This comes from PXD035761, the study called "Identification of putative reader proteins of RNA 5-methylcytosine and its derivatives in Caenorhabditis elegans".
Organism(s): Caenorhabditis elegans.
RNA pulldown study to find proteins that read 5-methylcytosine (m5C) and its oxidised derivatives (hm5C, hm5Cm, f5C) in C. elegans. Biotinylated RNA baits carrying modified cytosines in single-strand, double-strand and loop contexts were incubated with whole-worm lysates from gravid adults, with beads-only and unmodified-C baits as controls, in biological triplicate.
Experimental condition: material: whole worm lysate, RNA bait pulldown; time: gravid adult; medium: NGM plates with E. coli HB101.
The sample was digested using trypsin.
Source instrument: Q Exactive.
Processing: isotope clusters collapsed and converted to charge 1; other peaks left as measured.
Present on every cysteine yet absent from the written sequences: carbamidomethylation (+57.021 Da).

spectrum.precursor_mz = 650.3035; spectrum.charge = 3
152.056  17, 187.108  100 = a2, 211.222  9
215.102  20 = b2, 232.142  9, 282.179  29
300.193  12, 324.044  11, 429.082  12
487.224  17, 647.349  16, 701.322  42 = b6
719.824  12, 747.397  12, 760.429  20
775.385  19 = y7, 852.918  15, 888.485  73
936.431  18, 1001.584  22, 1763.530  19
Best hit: DVPFQNVDVCDEAALEK (0.60)
Precursor neutral mass: 1947.889 Da